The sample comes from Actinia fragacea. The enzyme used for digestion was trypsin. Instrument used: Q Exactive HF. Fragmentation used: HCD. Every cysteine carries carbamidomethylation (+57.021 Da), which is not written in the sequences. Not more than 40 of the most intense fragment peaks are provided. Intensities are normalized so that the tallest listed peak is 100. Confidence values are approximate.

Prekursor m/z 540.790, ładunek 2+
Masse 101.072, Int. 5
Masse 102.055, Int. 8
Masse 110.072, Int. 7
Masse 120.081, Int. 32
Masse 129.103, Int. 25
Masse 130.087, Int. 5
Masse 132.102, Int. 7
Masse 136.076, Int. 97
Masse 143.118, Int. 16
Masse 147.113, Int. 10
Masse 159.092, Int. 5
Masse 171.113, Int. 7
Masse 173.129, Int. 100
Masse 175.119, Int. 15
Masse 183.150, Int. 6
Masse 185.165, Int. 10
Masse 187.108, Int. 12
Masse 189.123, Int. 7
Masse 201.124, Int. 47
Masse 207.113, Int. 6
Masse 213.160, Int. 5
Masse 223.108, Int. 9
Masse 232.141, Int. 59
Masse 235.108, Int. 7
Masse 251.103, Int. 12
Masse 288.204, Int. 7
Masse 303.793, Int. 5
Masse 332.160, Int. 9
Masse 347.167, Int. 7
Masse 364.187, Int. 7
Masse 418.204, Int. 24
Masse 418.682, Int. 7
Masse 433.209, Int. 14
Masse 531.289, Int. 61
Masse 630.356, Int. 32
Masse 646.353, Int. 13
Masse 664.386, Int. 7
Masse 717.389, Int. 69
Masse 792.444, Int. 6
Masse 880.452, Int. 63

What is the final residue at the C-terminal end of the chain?
R, arginine.

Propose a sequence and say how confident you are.
SLYSVIADGR
Match confidence: 99%
Other possibilities: none in contention

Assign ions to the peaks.
| m/z | ion |
|---|---|
| 136.076 | immonium Y |
| 173.129 | a2 |
| 175.119 | y1 |
| 185.165 | int(VI-CO) |
| 187.108 | int(SV) |
| 201.124 | b2 |
| 213.160 | int(VI) |
| 223.108 | int(YS-CO) |
| 232.141 | y2 |
| 251.103 | int(YS) |
| 347.167 | y3 |
| 364.187 | b3 |
| 418.204 | y4 |
| 433.209 | b4-H2O |
| 531.289 | y5 |
| 630.356 | y6 |
| 717.389 | y7 |
| 880.452 | y8 |

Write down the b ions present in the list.
b2 and b3.

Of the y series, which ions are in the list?
y1, y2, y3, y4, y5, y6, y7 and y8.

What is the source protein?
LOW QUALITY PROTEIN: uncharacterized protein LOC116287121 (LOC116287121, A0A6P8HAU8, Actinia tenebrosa), residues 204 to 213 (shared; other genes: 2).

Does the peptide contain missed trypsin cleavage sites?
None present.